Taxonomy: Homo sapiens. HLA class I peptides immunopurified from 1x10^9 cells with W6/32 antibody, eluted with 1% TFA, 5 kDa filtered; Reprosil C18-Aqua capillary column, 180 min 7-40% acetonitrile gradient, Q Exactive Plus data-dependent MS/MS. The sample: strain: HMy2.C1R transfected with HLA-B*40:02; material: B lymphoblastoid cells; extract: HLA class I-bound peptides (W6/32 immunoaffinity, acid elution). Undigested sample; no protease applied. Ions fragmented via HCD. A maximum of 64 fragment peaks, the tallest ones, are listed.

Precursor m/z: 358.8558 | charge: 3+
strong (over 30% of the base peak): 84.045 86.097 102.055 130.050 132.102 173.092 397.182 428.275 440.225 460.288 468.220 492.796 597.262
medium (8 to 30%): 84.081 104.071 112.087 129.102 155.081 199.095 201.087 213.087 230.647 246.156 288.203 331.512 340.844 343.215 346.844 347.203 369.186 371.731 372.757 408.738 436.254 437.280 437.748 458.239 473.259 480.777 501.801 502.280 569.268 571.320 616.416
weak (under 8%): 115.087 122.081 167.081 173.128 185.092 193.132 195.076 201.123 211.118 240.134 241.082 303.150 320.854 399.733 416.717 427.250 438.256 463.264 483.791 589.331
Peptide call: EERAETARL (prob. 0.99)
Mods: none; Molecular formula: C43H75N15O17; Precursor error: -0.9 ppm; Intensity explained: 58%; Bond coverage: 6 of 8; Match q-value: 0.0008; From protein: T-complex protein 1 subunit beta (CCT2, P78371); Residues: 18-26; Order taken from the database: R3-A4, T6-A7
Identified fragments: 84.045 Imm-E-H2O, 86.097 Imm-L/I, 102.055 a1+, 112.087 Imm-R-NH3, 132.102 y1+, 155.081 int. TA-H2O, 173.092 int. TA, 199.095 b3-H2O++, 201.087 int. AE, 230.647 y4++, 241.082 b2-H2O+, 288.203 y2+, 397.182 b3-H2O+, 399.733 y7-H2O++, 408.738 y7++, 458.239 int. RAET, 460.288 y4+, 468.220 b4-H2O+, 473.259 y8++, 571.320 y5-H2O+, 589.331 y5+, 597.262 b5-H2O+